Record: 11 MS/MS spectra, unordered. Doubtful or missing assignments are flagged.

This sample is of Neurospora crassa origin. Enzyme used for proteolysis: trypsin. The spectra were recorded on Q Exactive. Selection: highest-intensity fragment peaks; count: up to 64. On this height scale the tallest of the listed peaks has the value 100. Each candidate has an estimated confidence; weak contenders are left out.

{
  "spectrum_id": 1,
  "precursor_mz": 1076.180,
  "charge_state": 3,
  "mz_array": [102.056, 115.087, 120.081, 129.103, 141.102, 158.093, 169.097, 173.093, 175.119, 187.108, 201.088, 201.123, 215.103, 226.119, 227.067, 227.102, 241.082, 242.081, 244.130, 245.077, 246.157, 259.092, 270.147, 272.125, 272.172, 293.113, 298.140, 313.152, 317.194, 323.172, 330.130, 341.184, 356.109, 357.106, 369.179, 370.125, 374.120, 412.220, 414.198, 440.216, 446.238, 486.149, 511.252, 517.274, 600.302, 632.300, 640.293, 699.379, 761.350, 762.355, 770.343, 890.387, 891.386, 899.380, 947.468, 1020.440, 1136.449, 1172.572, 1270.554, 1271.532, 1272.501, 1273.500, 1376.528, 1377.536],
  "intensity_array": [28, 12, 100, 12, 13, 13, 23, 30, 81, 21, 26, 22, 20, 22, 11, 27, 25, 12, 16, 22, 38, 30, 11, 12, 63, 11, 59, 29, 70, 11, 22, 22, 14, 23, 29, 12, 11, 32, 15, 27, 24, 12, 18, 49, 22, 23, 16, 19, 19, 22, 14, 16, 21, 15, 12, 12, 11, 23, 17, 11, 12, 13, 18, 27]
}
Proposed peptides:
1. TAASVPSSSLQVPSTQSSIQPQFDS(+79.97)LGSSPR, probability 60%
Matched peaks: 175.119 (y1 +R), 272.172 (y2 +P), 446.238 (y4 +SS), 1270.554 (y11), 173.093 (b2 +TA), 244.130 (b3 +A), 158.093 (y1-NH3), 947.468 (y9-H3PO4), 1172.572 (y11-H3PO4), 226.119 (b3-H2O), 313.152 (b4-H2O), 412.220 (b5-H2O), 272.125 (internal PSS), 414.198 (internal PSTQ), 600.302 (internal PSSSLQ), 120.081 (imm F)

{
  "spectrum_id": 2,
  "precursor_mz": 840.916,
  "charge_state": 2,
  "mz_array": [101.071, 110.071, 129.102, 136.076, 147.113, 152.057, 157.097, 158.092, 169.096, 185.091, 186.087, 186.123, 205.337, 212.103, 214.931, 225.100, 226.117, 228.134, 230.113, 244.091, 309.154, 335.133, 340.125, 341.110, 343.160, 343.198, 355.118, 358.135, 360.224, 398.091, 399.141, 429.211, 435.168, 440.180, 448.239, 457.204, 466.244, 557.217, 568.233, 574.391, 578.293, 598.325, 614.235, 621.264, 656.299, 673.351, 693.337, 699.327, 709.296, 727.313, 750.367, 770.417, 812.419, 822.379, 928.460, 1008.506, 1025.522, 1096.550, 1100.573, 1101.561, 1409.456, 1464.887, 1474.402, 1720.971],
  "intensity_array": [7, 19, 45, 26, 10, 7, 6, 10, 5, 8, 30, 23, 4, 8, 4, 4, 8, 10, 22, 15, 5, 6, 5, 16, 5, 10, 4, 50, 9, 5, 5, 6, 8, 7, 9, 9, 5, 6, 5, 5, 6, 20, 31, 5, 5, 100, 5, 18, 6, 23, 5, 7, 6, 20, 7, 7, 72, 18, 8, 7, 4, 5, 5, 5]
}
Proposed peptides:
1. NAGDVQAPSPAPGATAEK, probability 99%
PTMs: none
Share of listed intensity explained: 59%
Matched peaks: 147.113 (y1 +K), 448.239 (y4 +TAE), 673.351 (y7 +PGA), 1025.522 (y11), 186.087 (b2 +NA), 358.135 (b4 +GD), 457.204 (b5 +V), 656.299 (b7 +QA), 129.102 (y1-H2O), 1008.506 (y11-NH3), 225.100 (b3-H2O), 340.125 (b4-H2O), 341.110 (b4-NH3), 440.180 (b5-NH3), 568.233 (b6-NH3), 822.379 (b9-H2O), 158.092 (a2), 429.211 (a5), 157.097 (internal PS-CO), 169.096 (internal AP), 185.091 (internal PS), 212.103 (internal GAT-H2O), 226.117 (internal APG), 228.134 (internal VQ), 230.113 (internal GAT), 244.091 (internal AGD), 343.160 (internal DVQ), 101.071 (imm Q)

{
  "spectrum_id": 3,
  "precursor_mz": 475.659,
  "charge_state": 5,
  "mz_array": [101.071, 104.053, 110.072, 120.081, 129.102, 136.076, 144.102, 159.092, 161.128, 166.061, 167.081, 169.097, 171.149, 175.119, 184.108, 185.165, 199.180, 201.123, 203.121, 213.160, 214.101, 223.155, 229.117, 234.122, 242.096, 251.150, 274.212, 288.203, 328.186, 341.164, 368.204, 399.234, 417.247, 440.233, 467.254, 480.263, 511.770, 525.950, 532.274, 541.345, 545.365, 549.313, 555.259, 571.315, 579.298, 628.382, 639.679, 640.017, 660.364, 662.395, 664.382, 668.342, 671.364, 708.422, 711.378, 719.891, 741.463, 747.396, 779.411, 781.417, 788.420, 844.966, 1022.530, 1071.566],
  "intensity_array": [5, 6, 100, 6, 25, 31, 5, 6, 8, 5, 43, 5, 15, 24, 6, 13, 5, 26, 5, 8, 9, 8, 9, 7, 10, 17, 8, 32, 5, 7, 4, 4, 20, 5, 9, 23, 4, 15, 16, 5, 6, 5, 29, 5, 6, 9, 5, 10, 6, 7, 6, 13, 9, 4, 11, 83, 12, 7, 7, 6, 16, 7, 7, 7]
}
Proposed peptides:
1. QMVVDILHPNRPNISKDELR, probability 99%
PTMs: none
Share of listed intensity explained: 66%
Matched peaks: 175.119 (y1 +R), 288.203 (y2 +L), 417.247 (y3 +E), 532.274 (y4 +D), 660.364 (y5 +K), 747.396 (y6 +S), 1071.566 (y9 +PNI), 671.364 (y11++ +NR), 719.891 (y12++ +P), 480.263 (y12+++), 788.420 (y13++ +H), 525.950 (y13+++), 844.966 (y14++ +L), 639.679 (y16+++ +DI), 399.234 (y3-H2O), 711.378 (y12-NH3++), 779.411 (y13-H2O++), 242.096 (b2-H2O), 341.164 (b3-H2O), 440.233 (b4-H2O), 555.259 (b5-H2O), 668.342 (b6-H2O), 781.417 (b7-H2O), 101.071 (a1), 201.123 (internal IS), 223.155 (internal LH-CO), 229.117 (internal DI), 251.150 (internal LH), 328.186 (internal VDI), 368.204 (internal PNR), 579.298 (internal PNRPN), 104.053 (imm M), 110.072 (imm H), 640.017 (y16+++ 13C)

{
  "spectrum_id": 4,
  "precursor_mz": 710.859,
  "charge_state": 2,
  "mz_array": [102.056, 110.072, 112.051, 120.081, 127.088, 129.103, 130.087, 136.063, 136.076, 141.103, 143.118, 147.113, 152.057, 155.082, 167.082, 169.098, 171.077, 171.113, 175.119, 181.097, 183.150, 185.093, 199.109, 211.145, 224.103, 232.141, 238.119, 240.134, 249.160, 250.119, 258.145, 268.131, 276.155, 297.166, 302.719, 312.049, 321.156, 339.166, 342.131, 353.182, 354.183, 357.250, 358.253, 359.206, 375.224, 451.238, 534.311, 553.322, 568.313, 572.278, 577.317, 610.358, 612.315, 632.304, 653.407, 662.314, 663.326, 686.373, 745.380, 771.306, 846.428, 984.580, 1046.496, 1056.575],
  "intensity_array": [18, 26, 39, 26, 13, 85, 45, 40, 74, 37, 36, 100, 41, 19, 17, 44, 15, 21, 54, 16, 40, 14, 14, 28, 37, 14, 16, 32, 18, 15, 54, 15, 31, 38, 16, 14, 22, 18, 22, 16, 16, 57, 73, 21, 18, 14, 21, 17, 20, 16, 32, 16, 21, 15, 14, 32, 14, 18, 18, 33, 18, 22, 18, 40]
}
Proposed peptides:
1. APST(+79.97)PKVDAVVEK, probability 90%
2. APS(+79.97)TPKVDAVVEK, probability 10%
Too few site-determining ions to place the modification firmly.
PTMs: phosphorylation on T4
Share of listed intensity explained: 30%
Matched peaks for the first candidate: 147.113 (y1 +K), 276.155 (y2 +E), 375.224 (y3 +V), 984.580 (y9), 169.098 (b2 +AP), 1046.496 (b10), 129.103 (y1-H2O), 130.087 (y1-NH3), 258.145 (y2-H2O), 534.311 (y10-H3PO4++), 238.119 (b3-H2O), 339.166 (b4-H3PO4), 141.103 (a2), 610.358 (internal PKVDAV), 102.056 (imm E)

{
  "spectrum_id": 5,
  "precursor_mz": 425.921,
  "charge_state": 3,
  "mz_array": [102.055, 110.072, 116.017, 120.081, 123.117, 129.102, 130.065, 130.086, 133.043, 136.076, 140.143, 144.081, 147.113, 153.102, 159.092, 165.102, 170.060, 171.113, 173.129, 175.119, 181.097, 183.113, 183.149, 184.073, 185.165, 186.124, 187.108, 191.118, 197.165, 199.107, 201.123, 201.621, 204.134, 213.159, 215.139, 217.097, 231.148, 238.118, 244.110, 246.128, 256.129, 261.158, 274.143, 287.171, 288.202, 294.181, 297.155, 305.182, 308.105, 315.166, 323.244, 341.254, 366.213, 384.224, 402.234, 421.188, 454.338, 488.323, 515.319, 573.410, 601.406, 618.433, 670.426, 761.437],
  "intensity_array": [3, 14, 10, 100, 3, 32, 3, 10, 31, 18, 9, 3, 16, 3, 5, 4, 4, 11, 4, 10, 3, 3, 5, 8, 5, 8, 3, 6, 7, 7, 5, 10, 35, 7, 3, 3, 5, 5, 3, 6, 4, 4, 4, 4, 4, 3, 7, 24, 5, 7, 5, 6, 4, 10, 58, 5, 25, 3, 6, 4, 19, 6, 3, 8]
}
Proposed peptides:
1. KLVLFC(+57.02)IPTGK, probability 99%
PTMs: carbamidomethylation on C6
Share of listed intensity explained: 72%
Matched peaks: 147.113 (y1 +K), 204.134 (y2 +G), 305.182 (y3 +T), 402.234 (y4 +P), 201.621 (y4++), 515.319 (y5 +I), 341.254 (b3 +KLV), 454.338 (b4 +L), 601.406 (b5 +F), 761.437 (b6 +C(+57.02)), 129.102 (y1-H2O), 130.086 (y1-NH3), 186.124 (y2-H2O), 187.108 (y2-NH3), 287.171 (y3-H2O), 384.224 (y4-H2O), 323.244 (b3-H2O), 573.410 (a5), 171.113 (internal PT-CO), 181.097 (internal PT-H2O), 185.165 (internal LV-CO), 199.107 (internal PT), 213.159 (internal LV), 238.118 (internal PTG-H2O), 256.129 (internal PTG), 261.158 (internal LF), 308.105 (internal FC(+57.02)), 421.188 (internal LFC(+57.02)), 120.081 (imm F), 133.043 (imm C(cam))

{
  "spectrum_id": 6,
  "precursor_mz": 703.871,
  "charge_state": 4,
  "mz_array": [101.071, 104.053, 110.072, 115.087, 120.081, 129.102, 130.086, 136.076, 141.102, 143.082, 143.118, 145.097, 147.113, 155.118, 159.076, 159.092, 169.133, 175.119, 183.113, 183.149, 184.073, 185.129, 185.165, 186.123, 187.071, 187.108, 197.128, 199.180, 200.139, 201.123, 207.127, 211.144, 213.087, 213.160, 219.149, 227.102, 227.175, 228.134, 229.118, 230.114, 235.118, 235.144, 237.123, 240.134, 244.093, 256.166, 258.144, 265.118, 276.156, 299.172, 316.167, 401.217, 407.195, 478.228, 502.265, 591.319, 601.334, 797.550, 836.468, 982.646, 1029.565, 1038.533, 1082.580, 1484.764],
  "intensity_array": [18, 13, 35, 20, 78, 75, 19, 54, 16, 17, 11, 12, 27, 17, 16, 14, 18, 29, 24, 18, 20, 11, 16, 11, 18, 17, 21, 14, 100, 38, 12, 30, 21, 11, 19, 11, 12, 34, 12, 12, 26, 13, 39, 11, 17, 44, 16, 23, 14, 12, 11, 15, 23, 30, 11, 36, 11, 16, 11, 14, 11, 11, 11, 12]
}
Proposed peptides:
1. AALVTYVTAGFPHPEQTPDILLAMEK, probability 90%
PTMs: none
Share of listed intensity explained: 41%
Matched peaks: 147.113 (y1 +K), 276.156 (y2 +E), 407.195 (y3 +M), 478.228 (y4 +A), 591.319 (y5 +L), 1029.565 (y9), 1484.764 (y13), 143.082 (b2 +AA), 256.166 (b3 +L), 129.102 (y1-H2O), 130.086 (y1-NH3), 258.144 (y2-H2O), 601.334 (b6-H2O), 115.087 (a2), 230.114 (internal TAG), 316.167 (internal LAM), 101.071 (imm Q), 104.053 (imm M), 110.072 (imm H), 120.081 (imm F), 136.076 (imm Y)

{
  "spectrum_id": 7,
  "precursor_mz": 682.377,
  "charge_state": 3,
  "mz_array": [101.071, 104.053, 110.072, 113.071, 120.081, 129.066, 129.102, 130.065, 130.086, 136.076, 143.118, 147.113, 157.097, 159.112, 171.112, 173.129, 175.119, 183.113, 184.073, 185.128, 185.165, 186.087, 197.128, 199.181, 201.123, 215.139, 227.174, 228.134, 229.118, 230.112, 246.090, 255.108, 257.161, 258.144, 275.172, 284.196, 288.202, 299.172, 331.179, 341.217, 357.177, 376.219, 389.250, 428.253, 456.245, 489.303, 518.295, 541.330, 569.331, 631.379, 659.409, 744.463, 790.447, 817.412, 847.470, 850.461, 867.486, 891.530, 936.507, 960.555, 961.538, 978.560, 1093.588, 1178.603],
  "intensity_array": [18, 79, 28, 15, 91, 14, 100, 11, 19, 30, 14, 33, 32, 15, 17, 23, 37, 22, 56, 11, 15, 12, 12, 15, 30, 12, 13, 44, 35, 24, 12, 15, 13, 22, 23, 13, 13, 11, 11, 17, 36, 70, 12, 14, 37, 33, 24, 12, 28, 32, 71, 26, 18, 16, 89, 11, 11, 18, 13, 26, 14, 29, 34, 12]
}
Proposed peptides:
1. AGVEVILNASMLGMGLLTQK, probability 99%
PTMs: none
Share of listed intensity explained: 64%
Matched peaks: 147.113 (y1 +K), 275.172 (y2 +Q), 376.219 (y3 +T), 489.303 (y4 +L), 659.409 (y6 +GL), 790.447 (y7 +M), 847.470 (y8 +G), 960.555 (y9 +L), 129.066 (b2 +AG), 228.134 (b3 +V), 357.177 (b4 +E), 456.245 (b5 +V), 569.331 (b6 +I), 867.486 (b9 +LNA), 129.102 (y1-H2O), 130.086 (y1-NH3), 257.161 (y2-H2O), 258.144 (y2-NH3), 850.461 (b9-NH3), 936.507 (b10-H2O), 101.071 (a2), 428.253 (a5), 143.118 (internal LG-CO), 157.097 (internal GV), 171.112 (internal LG), 186.087 (internal NA), 197.128 (internal LT-H2O), 199.181 (internal IL-CO), 201.123 (internal VE-CO), 215.139 (internal LT), 227.174 (internal IL), 229.118 (internal VE), 230.112 (internal TQ), 246.090 (internal GMG), 284.196 (internal GLL), 299.172 (internal LNA), 341.217 (internal ILN), 104.053 (imm M)

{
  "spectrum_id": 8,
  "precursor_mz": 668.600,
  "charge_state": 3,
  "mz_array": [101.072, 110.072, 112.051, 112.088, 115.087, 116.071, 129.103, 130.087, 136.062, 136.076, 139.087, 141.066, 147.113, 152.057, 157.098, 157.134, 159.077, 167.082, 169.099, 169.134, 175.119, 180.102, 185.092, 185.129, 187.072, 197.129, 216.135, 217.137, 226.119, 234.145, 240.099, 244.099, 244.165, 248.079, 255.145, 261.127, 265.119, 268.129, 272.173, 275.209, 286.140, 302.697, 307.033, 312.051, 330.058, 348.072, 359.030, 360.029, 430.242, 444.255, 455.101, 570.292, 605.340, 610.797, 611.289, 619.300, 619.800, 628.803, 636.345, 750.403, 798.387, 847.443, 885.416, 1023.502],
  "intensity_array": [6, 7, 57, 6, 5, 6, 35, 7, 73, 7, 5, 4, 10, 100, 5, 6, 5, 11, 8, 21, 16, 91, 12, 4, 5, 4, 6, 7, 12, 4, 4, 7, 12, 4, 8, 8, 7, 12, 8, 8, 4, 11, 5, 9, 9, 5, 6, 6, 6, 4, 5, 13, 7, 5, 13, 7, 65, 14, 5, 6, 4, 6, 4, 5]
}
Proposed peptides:
1. LM(+15.99)PSTSS(+79.97)T(+79.97)PQMYNDKK, probability 20%
2. LM(+15.99)PS(+79.97)TSST(+79.97)PQMYNDKK, probability 15%
3. LM(+15.99)PSTS(+79.97)ST(+79.97)PQMYNDKK, probability 10%
4. LM(+15.99)PS(+79.97)TSS(+79.97)TPQMYNDKK, probability 10%
Too few site-determining ions to place the modification firmly.
Matched peaks for the first candidate: 147.113 (y1 +K), 275.209 (y2 +K), 798.387 (y6), 1023.502 (y8 +PQ), 261.127 (b2 +LM(+15.99)), 129.103 (y1-H2O), 130.087 (y1-NH3), 197.129 (b2-CH4SO), 101.072 (imm Q), 136.076 (imm Y)

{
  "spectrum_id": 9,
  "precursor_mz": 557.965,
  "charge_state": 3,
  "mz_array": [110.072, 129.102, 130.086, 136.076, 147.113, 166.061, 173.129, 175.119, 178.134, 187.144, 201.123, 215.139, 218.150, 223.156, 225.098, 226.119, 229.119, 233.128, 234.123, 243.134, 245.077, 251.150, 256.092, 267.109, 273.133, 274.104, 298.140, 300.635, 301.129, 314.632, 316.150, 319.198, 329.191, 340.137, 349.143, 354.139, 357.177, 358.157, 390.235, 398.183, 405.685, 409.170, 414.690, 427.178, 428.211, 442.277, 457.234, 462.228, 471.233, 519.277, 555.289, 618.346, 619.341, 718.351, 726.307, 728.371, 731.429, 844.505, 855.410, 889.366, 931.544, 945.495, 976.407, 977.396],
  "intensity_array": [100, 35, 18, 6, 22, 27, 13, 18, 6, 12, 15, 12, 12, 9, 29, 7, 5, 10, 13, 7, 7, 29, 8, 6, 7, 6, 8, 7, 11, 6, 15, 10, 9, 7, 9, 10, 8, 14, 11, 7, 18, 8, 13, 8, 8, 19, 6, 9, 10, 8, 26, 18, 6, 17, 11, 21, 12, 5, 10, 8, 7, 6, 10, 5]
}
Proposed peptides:
1. IHSHEHSLIVEATAK, probability 99%
PTMs: none
Share of listed intensity explained: 49%
Matched peaks: 147.113 (y1 +K), 218.150 (y2 +A), 319.198 (y3 +T), 390.235 (y4 +A), 519.277 (y5 +E), 618.346 (y6 +V), 731.429 (y7 +I), 931.544 (y9 +SL), 251.150 (b2 +IH), 414.690 (b7++), 471.233 (b8++ +L), 129.102 (y1-H2O), 130.086 (y1-NH3), 201.123 (y2-NH3), 457.234 (b4-H2O), 229.119 (b4-H2O++), 405.685 (b7-H2O++), 462.228 (b8-H2O++), 223.156 (a2), 225.098 (internal HS), 267.109 (internal HE), 354.139 (internal SHE), 110.072 (imm H)

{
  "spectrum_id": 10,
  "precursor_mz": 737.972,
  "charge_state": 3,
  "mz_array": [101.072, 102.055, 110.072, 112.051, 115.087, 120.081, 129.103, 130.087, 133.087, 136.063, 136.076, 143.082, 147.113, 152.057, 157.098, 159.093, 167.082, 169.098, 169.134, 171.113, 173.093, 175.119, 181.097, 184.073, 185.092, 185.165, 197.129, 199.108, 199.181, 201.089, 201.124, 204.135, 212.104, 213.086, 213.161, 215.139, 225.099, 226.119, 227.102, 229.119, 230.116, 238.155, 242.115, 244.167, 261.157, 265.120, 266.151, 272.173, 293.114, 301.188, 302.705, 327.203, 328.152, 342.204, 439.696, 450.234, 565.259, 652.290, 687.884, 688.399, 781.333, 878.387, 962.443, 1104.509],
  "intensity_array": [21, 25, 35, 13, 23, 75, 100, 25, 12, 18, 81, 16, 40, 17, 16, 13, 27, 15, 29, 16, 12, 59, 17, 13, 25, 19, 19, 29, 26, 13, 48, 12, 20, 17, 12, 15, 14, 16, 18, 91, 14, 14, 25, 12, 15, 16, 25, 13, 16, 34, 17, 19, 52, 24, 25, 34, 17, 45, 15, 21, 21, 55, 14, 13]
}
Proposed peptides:
1. VEIVGFYEDS(+79.97)DPESDSSTR, probability 65%
2. VEIVGFY(+79.97)EDSDPESDSSTR, probability 20%
Too few site-determining ions to place the modification firmly.
Matched peaks for the first candidate: 175.119 (y1 +R), 450.234 (y4 +SST), 565.259 (y5 +D), 652.290 (y6 +S), 781.333 (y7 +E), 878.387 (y8 +P), 439.696 (y8++), 229.119 (b2 +VE), 342.204 (b3 +I), 201.124 (a2), 102.055 (imm E), 120.081 (imm F), 136.076 (imm Y)

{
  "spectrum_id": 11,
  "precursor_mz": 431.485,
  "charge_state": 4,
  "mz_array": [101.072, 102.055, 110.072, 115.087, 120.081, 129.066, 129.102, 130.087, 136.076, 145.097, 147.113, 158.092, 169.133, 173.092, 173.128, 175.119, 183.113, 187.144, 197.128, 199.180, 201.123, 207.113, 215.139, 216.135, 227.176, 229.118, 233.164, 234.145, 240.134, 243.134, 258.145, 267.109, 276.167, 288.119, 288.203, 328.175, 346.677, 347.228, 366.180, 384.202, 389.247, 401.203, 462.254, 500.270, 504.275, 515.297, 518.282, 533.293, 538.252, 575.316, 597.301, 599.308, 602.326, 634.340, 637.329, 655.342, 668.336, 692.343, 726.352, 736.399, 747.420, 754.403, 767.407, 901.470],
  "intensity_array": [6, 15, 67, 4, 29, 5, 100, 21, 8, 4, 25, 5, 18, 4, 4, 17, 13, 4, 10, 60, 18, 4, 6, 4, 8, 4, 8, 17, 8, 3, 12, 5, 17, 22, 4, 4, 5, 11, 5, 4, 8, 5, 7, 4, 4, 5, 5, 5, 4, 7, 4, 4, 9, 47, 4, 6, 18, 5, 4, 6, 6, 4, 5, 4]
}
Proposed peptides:
1. LKEVTNHFVHELEK, probability 90%
PTMs: none
Share of listed intensity explained: 44%
Matched peaks: 147.113 (y1 +K), 518.282 (y4 +ELE), 655.342 (y5 +H), 328.175 (y5++), 754.403 (y6 +V), 901.470 (y7 +F), 129.102 (y1-H2O), 130.087 (y1-NH3), 258.145 (y2-H2O), 500.270 (y4-H2O), 637.329 (y5-H2O), 736.399 (y6-H2O), 668.336 (y11-NH3++), 366.180 (internal VHE), 384.202 (internal HFV), 102.055 (imm E), 110.072 (imm H), 120.081 (imm F)